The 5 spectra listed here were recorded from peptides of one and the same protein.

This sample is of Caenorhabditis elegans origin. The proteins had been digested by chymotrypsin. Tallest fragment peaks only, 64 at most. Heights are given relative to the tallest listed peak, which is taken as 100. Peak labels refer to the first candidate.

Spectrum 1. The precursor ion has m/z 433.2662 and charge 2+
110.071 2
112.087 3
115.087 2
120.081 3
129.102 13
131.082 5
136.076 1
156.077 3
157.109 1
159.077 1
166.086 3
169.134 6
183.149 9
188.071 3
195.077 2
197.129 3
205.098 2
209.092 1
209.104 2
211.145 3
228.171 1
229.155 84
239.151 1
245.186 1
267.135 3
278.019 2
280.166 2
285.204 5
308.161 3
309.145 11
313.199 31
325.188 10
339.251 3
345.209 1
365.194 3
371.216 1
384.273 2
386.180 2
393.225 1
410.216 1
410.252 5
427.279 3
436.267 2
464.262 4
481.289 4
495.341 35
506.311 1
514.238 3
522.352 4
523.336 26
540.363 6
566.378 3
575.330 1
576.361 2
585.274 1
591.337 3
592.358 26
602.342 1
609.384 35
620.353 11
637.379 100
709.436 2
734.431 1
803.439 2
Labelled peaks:
y(2) +PL 229.155
y(6) 709.436
b(3) +GVR 313.199
b(4) +P 410.252
b(5) +I 523.336
b(6) +N 637.379
b(7) +P 734.431
y(2)-H2O 211.145
y(3)-H2O 325.188
b(4)-NH3 393.225
b(5)-NH3 506.311
b(6)-NH3 620.353
a(2) 129.102
a(3) 285.204
a(5) 495.341
a(6) 609.384
internal RPIN 481.289
R-NH3 immonium 112.087
Assignment: GVRPINPL, probability 99%

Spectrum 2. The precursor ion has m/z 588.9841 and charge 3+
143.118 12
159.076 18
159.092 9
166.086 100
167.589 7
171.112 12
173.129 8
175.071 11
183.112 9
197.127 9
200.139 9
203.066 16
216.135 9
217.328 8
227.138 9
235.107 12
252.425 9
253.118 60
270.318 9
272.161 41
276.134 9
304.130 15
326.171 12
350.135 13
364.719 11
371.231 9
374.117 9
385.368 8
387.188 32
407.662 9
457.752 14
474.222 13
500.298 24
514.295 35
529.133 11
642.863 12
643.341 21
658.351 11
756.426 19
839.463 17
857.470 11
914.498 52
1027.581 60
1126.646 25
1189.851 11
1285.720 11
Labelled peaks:
y(1) +F 166.086
y(2) +S 253.118
b(2) +KA 200.139
b(5) +KDA 514.295
b(6) +E 643.341
b(7) +I 756.426
b(8) +T 857.470
b(9) +G 914.498
b(9)(2+) 457.752
b(10) +L 1027.581
b(11) +V 1126.646
b(13)(2+) +TG 642.863
y(2)-H2O 235.107
y(3)-H2O 350.135
b(2)-NH3 183.112
b(8)-H2O 839.463
internal GL-CO 143.118
internal TG 159.076
internal GL 171.112
internal DS-CO 175.071
internal DS 203.066
internal ITG 272.161
internal TGLV 371.231
internal TGLD 387.188
Assignment: KAKDAEITGLVTGLDSF, probability 99%

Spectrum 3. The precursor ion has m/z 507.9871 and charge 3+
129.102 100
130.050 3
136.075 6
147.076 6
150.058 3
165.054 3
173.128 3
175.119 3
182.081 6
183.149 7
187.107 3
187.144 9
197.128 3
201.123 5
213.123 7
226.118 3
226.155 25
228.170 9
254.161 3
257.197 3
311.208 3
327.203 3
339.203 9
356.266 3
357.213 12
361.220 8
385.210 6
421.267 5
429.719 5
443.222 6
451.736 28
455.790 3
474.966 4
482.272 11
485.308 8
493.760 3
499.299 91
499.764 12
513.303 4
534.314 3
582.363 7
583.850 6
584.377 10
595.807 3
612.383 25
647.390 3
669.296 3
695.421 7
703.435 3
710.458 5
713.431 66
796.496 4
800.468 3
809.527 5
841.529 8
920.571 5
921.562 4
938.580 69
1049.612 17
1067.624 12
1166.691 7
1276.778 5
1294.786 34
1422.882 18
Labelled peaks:
y(1) +Q 147.076
y(4) +PRV 499.299
y(5) +I 612.383
y(6) +T 713.431
y(7) +K 841.529
y(7)(2+) 421.267
y(8) +P 938.580
y(9) +E 1067.624
y(9)(2+) 534.314
y(10) +V 1166.691
y(10)(2+) 583.850
y(11) +K 1294.786
y(12) +K 1422.882
y(12)(3+) 474.966
b(2) +VK 228.170
b(3) +K 356.266
b(5) +VE 584.377
b(7) +PK 809.527
b(8)(2+) +T 455.790
y(1)-NH3 130.050
y(4)-NH3 482.272
y(6)-H2O 695.421
y(8)-H2O 920.571
y(9)-H2O 1049.612
y(11)-H2O 1276.778
y(12)-NH3(2+) 703.435
internal PK 226.155
internal PR 254.161
internal KK 257.197
internal PKT 327.203
internal KVE-H2O 339.203
internal KVE 357.213
internal KKVE 485.308
Assignment: VKKVEPKTIPRVQ, probability 99%

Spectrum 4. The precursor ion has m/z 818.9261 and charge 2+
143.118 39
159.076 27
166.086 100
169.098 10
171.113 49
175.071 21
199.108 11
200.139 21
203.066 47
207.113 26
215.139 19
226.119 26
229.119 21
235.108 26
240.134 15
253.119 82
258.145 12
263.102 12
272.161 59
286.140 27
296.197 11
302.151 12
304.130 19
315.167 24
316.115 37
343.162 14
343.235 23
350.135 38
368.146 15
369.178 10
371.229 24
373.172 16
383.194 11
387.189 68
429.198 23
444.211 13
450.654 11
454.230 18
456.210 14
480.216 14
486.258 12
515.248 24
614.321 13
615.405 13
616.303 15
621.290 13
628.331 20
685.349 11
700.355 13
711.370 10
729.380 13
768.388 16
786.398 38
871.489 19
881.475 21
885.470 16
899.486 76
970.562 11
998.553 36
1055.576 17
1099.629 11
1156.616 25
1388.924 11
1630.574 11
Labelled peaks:
y(1) +F 166.086
y(2) +S 253.119
y(3) +D 368.146
b(2) +AK 200.139
b(3) +D 315.167
b(5) +AE 515.248
b(6) +I 628.331
b(7) +T 729.380
b(8) +G 786.398
b(9) +L 899.486
b(10) +V 998.553
b(12) +TG 1156.616
y(2)-H2O 235.108
y(3)-H2O 350.135
y(6)-H2O 621.290
b(4)-NH3 369.178
b(7)-H2O 711.370
b(8)-H2O 768.388
b(9)-H2O 881.475
a(9) 871.489
a(10) 970.562
internal VTG-H2O 240.134
internal VTG 258.145
internal ITG 272.161
internal GLD 286.140
internal DAE 316.115
internal TGLV 371.229
internal GLDS 373.172
internal TGLD 387.189
internal DAEI 429.198
internal KDAE 444.211
Assignment: AKDAEITGLVTGLDSF, probability 98%

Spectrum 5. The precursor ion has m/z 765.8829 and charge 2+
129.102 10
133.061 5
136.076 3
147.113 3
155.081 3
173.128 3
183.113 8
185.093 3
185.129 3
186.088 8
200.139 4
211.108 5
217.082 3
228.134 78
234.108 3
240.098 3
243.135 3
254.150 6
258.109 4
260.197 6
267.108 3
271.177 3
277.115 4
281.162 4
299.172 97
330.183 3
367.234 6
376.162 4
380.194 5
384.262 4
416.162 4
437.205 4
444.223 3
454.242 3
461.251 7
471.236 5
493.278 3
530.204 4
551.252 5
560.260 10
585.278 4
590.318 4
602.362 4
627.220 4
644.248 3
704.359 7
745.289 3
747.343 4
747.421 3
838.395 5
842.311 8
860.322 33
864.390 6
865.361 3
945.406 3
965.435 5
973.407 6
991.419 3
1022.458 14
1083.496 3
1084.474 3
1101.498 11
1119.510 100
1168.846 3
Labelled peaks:
y(1) +K 147.113
y(2) +L 260.197
y(5) +NTD 590.318
y(6) +N 704.359
y(7) +C[Carbamidomethyl] 864.390
y(8) +T 965.435
y(9) +G 1022.458
y(10) +P 1119.510
y(10)(2+) 560.260
b(2) +IN 228.134
b(3) +A 299.172
y(1)-H2O 129.102
y(10)-H2O 1101.498
y(10)-H2O(2+) 551.252
b(2)-NH3 211.108
b(3)-H2O 281.162
a(2) 200.139
a(3) 271.177
internal PG 155.081
internal AL 185.129
internal NA 186.088
internal TD 217.082
internal PGTC[Carbamidomethyl] 416.162
internal PGTC[Carbamidomethyl]N 530.204
internal PGTC[Carbamidomethyl]NN 644.248
Assignment: INALPGTC[Carbamidomethyl]NNTDLK, probability 99%

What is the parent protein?
Nucleolin homolog 1 (nucl-1, O45181).

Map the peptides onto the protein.
KAKDAEITGLVTGLDSF (563-579), AKDAEITGLVTGLDSF (564-579), GVRPINPL (631-638), INALPGTCNNTDLK (642-655), VKKVEPKTIPRVQ (771-783).

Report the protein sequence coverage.
7% of the sequence (52 out of 798 residues).